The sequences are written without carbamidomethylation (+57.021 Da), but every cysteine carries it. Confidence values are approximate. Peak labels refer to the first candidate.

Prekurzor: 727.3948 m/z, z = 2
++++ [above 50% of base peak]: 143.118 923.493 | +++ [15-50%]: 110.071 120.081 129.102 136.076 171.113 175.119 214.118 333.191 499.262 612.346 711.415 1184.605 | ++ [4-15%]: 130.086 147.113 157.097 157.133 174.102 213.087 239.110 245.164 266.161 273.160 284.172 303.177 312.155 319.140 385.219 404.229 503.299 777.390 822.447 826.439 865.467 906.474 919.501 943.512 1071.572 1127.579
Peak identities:
147.113	y(1)+ +K
284.172	y(2)+ +H
385.219	y(3)+ +T
499.262	y(4)+ +N
612.346	y(5)+ +L
711.415	y(6)+ +V
826.439	y(7)+ +D
923.493	y(8)+ +P
1127.579	y(10)+ +GF
1184.605	y(11)+ +G
171.113	b(2)+ +GI
129.102	y(1)-H2O+
130.086	y(1)-NH3+
266.161	y(2)-H2O+
906.474	y(8)-NH3+
143.118	a(2)+
157.097	int. VG
213.087	int. PD
214.118	int. VGG
312.155	int. PDV
110.071	Imm-H
120.081	Imm-F
Proposed peptides:
- GIVGGFPDVLNTHK (confident)
Modifications: none; Chemical formula: C66H104N18O19; Intensity explained: 71%; Backbone bonds with an ion: 11 of 13; From protein: Sorting nexin (LOC126910596, A0A2H1UZT0); Position in protein: 461-474; Organism: Spodoptera frugiperda; Precursor neutral mass: 1452.775 Da

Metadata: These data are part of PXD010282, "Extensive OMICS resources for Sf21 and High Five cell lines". Species in the dataset: Spodoptera frugiperda and Trichoplusia ni. Conditions of this sample: strain: Sf21; material: cells; extract: tryptic peptides, high pH reversed-phase prefractionated; method: MaxQuant Andromeda peak list, HCD FTMS. Digest: trypsin. The peak lists were processed by MaxQuant, which moves fragments of known charge to their 1+ m/z.